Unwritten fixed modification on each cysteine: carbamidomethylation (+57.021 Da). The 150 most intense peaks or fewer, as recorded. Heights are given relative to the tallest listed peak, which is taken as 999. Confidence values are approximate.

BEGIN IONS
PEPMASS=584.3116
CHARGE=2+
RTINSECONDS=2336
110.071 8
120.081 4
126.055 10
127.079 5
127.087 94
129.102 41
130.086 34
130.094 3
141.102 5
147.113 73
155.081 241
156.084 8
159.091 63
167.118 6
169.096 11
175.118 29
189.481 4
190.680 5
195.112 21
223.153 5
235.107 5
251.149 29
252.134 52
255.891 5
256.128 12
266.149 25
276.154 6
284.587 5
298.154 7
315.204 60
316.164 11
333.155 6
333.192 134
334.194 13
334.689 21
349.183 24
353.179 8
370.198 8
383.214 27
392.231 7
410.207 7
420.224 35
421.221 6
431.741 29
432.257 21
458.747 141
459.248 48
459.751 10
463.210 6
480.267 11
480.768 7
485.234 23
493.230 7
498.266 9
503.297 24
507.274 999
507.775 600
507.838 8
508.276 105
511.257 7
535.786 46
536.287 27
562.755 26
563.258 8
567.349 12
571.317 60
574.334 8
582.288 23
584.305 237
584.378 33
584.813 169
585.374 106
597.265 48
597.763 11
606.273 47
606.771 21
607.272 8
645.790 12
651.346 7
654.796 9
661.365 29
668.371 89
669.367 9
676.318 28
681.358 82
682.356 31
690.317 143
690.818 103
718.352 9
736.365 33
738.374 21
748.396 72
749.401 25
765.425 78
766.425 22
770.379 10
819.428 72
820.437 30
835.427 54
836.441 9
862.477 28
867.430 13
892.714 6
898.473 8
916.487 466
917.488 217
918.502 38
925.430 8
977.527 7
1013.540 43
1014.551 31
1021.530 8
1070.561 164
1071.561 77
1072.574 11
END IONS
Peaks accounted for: 147.11: y1 +K; 333.19: y2 +W; 432.26: y3 +V; 503.30: y4 +A; 574.33: y5 +A; 661.37: y6 +S; 748.40: y7 +S; 819.43: y8 +A; 916.49: y9 +P; 458.75: y9^2; 1013.54: y10 +P; 507.27: y10^2; 1070.56: y11 +G; 535.79: y11^2; 155.08: b2 +PG; 252.13: b3 +P; 349.18: b4 +P; 420.22: b5 +A; 736.37: b9; 835.43: b10 +V; 129.10: y1-H2O; 130.09: y1-NH3; 316.16: y2-NH3; 898.47: y9-H2O; 498.27: y10-H2O^2; 718.35: b9-H2O; 127.09: a2; 392.23: a5; 141.10: internal-PA-CO; 167.12: internal-PP-CO; 169.10: internal-PA; 195.11: internal-PP; 256.13: internal-PAS; 266.15: internal-PPA; 353.18: internal-PPAS; 485.23: internal-PASSAA; 159.09: immonium W; 156.08: b2 13C; 334.19: y2 13C; 459.25: y9^2 13C; 459.75: y9^2 13C2; 507.78: y10^2 13C; 508.28: y10^2 13C2; 536.29: y11^2 13C; 749.40: y7 13C; 820.44: y8 13C; 917.49: y9 13C; 1014.55: y10 13C; 1071.56: y11 13C; 1072.57: y11 13C2
Peptide call: PGPPASSAAVWK
Conf.: 0.99
Modified residues: none | Elemental formula: C54H82N14O15 | Calculated mass: 1166.6084 Da | Precursor mass error: +0.2 ppm | Bond coverage: 11 of 11 | Source protein: Zinc finger protein 414 (ZNF414, Q96IQ9) | Taxon: Homo sapiens | Precursor neutral mass: 1166.609 Da | Residues the ladder does not order: none

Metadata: Organism: Homo sapiens. Acquired with HCD fragmentation.